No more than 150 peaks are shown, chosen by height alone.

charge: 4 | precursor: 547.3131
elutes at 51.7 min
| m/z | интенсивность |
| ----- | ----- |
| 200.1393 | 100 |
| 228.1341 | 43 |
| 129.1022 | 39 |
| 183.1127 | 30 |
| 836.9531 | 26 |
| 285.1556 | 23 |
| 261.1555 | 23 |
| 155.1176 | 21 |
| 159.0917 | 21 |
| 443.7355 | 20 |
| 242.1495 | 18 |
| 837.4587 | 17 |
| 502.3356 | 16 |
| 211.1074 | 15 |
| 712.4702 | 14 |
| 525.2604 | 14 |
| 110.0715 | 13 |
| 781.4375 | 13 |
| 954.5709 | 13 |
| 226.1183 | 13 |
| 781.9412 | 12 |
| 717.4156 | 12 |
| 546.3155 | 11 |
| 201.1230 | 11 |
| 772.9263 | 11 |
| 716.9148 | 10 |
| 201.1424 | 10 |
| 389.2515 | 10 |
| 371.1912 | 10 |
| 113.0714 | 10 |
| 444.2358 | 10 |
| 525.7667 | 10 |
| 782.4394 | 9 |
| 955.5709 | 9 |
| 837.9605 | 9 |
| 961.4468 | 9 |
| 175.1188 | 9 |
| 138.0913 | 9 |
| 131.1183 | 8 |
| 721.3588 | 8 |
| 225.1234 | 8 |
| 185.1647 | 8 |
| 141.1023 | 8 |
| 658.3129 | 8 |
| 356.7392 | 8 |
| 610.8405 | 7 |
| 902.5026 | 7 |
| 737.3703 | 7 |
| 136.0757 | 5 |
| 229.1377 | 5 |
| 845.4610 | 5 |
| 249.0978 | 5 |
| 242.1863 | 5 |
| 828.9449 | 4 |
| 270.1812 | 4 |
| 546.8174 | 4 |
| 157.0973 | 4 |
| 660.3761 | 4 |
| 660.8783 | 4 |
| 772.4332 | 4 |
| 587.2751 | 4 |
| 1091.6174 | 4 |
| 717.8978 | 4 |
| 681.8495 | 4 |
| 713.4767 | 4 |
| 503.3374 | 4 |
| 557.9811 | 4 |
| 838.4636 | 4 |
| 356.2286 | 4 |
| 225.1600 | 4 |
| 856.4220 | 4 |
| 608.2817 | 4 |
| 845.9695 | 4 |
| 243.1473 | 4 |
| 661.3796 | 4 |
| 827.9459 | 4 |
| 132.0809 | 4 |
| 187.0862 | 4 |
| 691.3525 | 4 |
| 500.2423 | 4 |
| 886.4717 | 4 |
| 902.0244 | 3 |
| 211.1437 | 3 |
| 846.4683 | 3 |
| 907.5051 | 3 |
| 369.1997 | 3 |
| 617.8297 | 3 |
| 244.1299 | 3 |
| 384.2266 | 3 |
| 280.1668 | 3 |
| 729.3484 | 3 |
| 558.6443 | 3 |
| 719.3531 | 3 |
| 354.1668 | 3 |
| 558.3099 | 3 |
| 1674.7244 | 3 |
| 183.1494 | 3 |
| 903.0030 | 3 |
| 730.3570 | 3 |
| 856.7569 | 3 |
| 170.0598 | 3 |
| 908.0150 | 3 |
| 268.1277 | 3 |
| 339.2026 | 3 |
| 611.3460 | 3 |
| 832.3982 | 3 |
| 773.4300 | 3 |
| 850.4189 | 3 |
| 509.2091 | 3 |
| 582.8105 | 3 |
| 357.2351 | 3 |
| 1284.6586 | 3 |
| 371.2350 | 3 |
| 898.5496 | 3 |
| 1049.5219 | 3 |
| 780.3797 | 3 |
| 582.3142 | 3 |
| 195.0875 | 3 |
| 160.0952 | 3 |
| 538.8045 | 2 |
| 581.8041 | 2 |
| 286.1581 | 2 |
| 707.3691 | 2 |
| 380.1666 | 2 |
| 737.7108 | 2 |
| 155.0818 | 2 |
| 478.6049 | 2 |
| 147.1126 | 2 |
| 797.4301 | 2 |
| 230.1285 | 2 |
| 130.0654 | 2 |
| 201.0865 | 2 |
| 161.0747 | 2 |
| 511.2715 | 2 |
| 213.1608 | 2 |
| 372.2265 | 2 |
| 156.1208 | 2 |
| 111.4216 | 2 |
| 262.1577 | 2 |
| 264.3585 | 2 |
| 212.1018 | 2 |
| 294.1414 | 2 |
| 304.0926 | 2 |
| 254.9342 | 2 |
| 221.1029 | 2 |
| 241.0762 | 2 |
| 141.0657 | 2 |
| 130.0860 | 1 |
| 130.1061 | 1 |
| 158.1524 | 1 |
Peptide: NLGVIQELVEHGANPLLKNK (99%)
Modified residues: none
Elemental formula: C97H164N28O29
Precursor error: +0.6 ppm
Intensity explained: 57%
Precursor neutral mass: 2185.223 Da
Order taken from the database: N1-L2, E10-H11, G12-N14, P15-L16
Annotated peaks: 147.1126 [y1], 261.1555 [y2], 389.2515 [y3], 502.3356 [y4], 712.4702 [y6], 356.7392 [y6++], 954.5709 [y9], 610.8405 [y11++], 660.3761 [y12++], 716.9148 [y13++], 781.4375 [y14++], 845.4610 [y15++], 228.1341 [b2], 285.1556 [b3], 384.2266 [b4], 129.1022 [y1-H2O], 130.0860 [y1-NH3], 243.1473 [y2-H2O], 244.1299 [y2-NH3], 372.2265 [y3-NH3], 772.4332 [y14-H2O++], 772.9263 [y14-NH3++], 836.9531 [y15-NH3++], 211.1074 [b2-NH3], 268.1277 [b3-NH3], 200.1393 [a2], 356.2286 [a4], 157.0973 [internal GV], 183.1494 [internal PL-CO], 185.1647 [internal VI-CO], 195.0875 [internal HG], 211.1437 [internal PL], 212.1018 [internal NP], 213.1608 [internal VI], 242.1495 [internal IQ], 242.1863 [internal LK], 270.1812 [internal LGV], 371.1912 [internal IQE], 380.1666 [internal HGAN], 110.0715 [H immonium], 130.1061 [y1-H2O M+1], 201.1424 [a2 M+1], 229.1377 [b2 M+1], 262.1577 [y2 M+1], 286.1581 [b3 M+1], 503.3374 [y4 M+1], 611.3460 [y11++ M+1], 660.8783 [y12++ M+1], 661.3796 [y12++ M+2], 713.4767 [y6 M+1], 717.4156 [y13++ M+1], 773.4300 [y14-NH3++ M+1], 781.9412 [y14++ M+1], 782.4394 [y14++ M+2], 837.4587 [y15-NH3++ M+1], 837.9605 [y15-NH3++ M+2], 838.4636 [y15-NH3++ M+3], 845.9695 [y15++ M+1], 846.4683 [y15++ M+2], 955.5709 [y9 M+1]

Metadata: The sample was prepared from Homo sapiens. Protease used: trypsin. Fragmentation: HCD.